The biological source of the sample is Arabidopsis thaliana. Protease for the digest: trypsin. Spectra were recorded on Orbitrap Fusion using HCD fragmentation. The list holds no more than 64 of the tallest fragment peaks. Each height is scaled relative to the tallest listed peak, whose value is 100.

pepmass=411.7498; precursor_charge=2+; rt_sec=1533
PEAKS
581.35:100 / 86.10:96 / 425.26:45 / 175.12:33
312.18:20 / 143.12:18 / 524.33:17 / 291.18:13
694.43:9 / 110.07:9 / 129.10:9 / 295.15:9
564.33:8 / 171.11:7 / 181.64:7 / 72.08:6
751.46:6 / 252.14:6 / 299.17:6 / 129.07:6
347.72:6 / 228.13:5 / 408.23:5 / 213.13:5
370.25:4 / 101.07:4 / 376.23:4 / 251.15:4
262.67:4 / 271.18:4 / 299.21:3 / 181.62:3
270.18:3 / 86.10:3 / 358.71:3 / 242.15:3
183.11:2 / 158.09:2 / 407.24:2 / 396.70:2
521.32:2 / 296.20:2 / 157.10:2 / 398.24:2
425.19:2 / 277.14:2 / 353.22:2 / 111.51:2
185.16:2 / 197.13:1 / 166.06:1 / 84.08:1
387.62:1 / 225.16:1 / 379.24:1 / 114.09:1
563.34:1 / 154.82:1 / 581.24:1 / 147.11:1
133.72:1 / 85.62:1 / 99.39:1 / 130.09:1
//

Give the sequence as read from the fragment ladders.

Precursor record: m/z 411.7498 | charge 2+ | neutral mass 821.485 Da.

y series, read from the C-terminus, starting from water plus a proton (19.018):
y1 175.12: +156.10 = R
y2 312.18: +137.06 = H
y3 425.26: +113.08 = L/I
y4 524.33: +99.07 = V
y5 581.35: +57.02 = G
y6 694.43: +113.08 = L/I
y7 751.46: +57.03 = G
End of the y ladder to MH+: 71.03 = A

b series, read from the N-terminus, beginning at a proton (1.007):
b ion 129.07: +128.06 = a gap that could be Q, or A + G
b ion 242.15: +113.08 = L/I
b ion 299.17: +57.02 = G
b ion 398.24: +99.07 = V
Taking water and the last b ion from MH+ leaves 406.24 = a gap (residues unknown)

Matched to AGLGVIHR, 821.487 Da calc. Telling L from I takes more than these masses.

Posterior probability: 99%
Peak annotations: imm(V) = 72.08 | imm(L/I) = 86.10 | a(2) = 101.07 | imm(H) = 110.07 | b(2) = 129.07 | int. GV-CO = 129.10 | int. GL-CO = 143.12 | int. GV = 157.10 | y(1)-NH3 = 158.09 | int. GL = 171.11 | y(1) = 175.12 | int. GLG = 228.13 | b(3) = 242.15 | int. IH = 251.15 | y(4)^2 = 262.67 | int. LGV = 270.18 | a(4) = 271.18 | y(5)^2 = 291.18 | y(2)-NH3 = 295.15 | b(4) = 299.17 | y(2) = 312.18 | y(6)^2 = 347.72 | a(5) = 370.25 | y(7)^2 = 376.23 | b(5) = 398.24 | y(3)-NH3 = 408.23 | y(3) = 425.26 | y(4) = 524.33 | y(5)-NH3 = 564.33 | y(5) = 581.35 | y(6) = 694.43 | y(7) = 751.46